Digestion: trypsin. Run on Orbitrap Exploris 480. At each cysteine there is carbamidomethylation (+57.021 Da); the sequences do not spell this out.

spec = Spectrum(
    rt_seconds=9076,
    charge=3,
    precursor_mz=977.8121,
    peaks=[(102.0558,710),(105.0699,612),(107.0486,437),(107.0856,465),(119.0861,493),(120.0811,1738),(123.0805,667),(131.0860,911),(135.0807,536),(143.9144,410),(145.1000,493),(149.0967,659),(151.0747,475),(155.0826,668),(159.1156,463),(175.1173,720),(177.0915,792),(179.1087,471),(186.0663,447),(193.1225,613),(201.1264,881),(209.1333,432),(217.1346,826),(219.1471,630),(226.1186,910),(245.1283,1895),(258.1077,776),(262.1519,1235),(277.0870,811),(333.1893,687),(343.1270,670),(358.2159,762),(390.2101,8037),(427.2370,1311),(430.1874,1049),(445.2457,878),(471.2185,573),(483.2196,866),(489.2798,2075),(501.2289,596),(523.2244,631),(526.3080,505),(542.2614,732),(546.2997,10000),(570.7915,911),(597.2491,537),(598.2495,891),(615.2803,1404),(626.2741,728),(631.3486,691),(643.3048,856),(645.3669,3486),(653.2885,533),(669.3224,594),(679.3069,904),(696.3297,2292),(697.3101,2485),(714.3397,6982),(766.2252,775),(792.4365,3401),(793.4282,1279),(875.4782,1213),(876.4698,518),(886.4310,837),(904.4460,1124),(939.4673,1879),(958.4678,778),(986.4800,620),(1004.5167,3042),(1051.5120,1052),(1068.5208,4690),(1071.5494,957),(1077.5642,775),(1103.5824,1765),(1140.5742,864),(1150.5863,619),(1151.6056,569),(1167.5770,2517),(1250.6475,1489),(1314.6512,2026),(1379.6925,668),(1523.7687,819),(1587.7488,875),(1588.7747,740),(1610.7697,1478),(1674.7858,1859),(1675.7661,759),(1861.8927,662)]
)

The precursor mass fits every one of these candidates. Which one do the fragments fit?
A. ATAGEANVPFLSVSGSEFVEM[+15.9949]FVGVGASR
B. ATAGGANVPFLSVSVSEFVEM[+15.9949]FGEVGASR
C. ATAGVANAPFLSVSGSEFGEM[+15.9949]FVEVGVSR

Option A. The b and y ion matches total 20 for A, 6 for B and 2 for C.

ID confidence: secure
Fragment matches:
| m/z | ion |
|---|---|
| 102.06 | immonium E |
| 120.08 | immonium F |
| 145.10 | a2 |
| 155.08 | b2-H2O |
| 175.12 | y1 |
| 226.12 | b3-H2O |
| 245.13 | y2-NH3 |
| 258.11 | int. AGE |
| 262.15 | y2 |
| 277.09 | int. EM[+15.9949] |
| 333.19 | y3 |
| 358.22 | int. PFL |
| 390.21 | y4 |
| 430.19 | b5 |
| 445.25 | int. PFLS |
| 483.22 | b6-H2O |
| 489.28 | y5 |
| 501.23 | b6 |
| 523.22 | int. FVEM[+15.9949] |
| 546.30 | y6 |
| 598.25 | b7-NH3 |
| 615.28 | b7 |
| 631.35 | int. PFLSVS |
| 645.37 | y7 |
| 696.33 | b8-H2O |
| 697.31 | b8-NH3 |
| 714.34 | b8 |
| 792.44 | y8 |
| 875.48 | y9-CH4SO |
| 939.47 | y9 |
| 958.47 | b10 |
| 1004.52 | y10-CH4SO |
| 1068.52 | y10 |
| 1071.55 | b11 |
| 1103.58 | y11-CH4SO |
| 1140.57 | b12-H2O |
| 1150.59 | y22-NH3^2 |
| 1167.58 | y11 |
| 1250.65 | y12-CH4SO |
| 1314.65 | y12 |
| 1379.69 | y13-CH4SO |
| 1587.75 | y15 |
| 1674.79 | y16 |